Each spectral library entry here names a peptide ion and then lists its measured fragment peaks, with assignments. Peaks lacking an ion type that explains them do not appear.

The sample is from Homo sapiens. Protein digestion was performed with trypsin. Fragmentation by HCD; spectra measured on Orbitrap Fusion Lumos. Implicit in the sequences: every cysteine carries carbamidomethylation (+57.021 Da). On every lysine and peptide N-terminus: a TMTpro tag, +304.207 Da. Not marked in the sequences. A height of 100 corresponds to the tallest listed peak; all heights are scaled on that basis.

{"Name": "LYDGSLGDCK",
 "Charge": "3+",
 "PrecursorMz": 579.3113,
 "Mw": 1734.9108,
 "msms": {"136.076": [9, "immonium Y"], "173.056": [6, "int. DG"], "276.065": [5, "int. DC"], "279.098": [7, "int. YD"], "286.140": [8, "int. LGD"], "297.666": [9, "y2-NH3^2"], "305.214": [17, "intact tag"], "306.179": [44, "y2^2"], "390.304": [8, "a1"], "418.299": [48, "b1"], "451.321": [88, "y1"], "581.362": [31, "b2"], "611.351": [58, "y2"], "696.390": [34, "b3"], "726.378": [27, "y3"], "753.411": [44, "b4"], "765.389": [9, "y4-H2O"], "783.400": [66, "y4"], "812.448": [28, "a5"], "822.432": [75, "b5-H2O"], "840.443": [100, "b5"], "925.532": [7, "a6"], "935.516": [5, "b6-H2O"], "953.527": [9, "b6"], "1010.548": [6, "b7"], "1125.574": [7, "b8"]}}
Probability correct: 99%